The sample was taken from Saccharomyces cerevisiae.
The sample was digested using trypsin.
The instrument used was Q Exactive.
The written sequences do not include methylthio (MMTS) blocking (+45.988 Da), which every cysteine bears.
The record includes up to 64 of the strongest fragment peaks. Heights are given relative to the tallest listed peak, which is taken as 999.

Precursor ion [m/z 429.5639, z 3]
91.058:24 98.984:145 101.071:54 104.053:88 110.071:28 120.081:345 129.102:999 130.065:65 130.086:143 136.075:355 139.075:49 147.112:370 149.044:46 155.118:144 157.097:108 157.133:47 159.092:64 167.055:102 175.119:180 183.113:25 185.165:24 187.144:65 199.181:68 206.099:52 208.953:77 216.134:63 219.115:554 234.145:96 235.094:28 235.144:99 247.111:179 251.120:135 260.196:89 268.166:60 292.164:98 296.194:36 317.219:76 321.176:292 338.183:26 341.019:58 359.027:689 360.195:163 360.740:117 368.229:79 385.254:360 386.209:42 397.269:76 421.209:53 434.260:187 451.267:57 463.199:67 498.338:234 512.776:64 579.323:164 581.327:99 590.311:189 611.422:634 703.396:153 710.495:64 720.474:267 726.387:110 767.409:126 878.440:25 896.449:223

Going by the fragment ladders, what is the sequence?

The neutral mass is 1285.670 Da for the 3+ precursor at m/z 429.5639.

y ions: C-terminus first, starting mass water plus a proton (19.018):
y1 147.112: +128.094 = K
y2 234.145: +87.033 = S
y3 321.176: +87.031 = S
y4 434.260: +113.084 = L/I
y5 581.327: +147.067 = F
y6 767.409: +186.082 = W
y7 896.449: +129.040 = E
Spacing between the final y ion and MH+: 390.23 = an open gap

These steps get as far as (390.23 Da)EWFLSSK, leaving the gaps open. L = Leu or Ile.

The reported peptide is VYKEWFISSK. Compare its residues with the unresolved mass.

VYK accounts for the 390.23 gap (calc. 390.227).
The peptide's calculated mass is 1285.671 Da.

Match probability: 0.99
Fragment matches: Imm-F (120.081) | y1-H2O (129.102) | y1-NH3 (130.086) | Imm-Y (136.075) | y1 (147.112) | Imm-W (159.092) | y2-H2O (216.134) | y2 (234.145) | a2 (235.144) | y3 (321.176) | int YKE (421.209) | y4 (434.260) | int EWF (463.199) | y8 2+ (512.776) | y5 (581.327) | y6 (767.409) | y7-H2O (878.440) | y7 (896.449)
Likely interfering peptide: M(+15.99)VLIPIR [z=2] - y1 (175.119) | b2 (247.111) | b3 (360.195) | y3 (385.254) | y4 (498.338) | y5 (611.422) | y6 (710.495)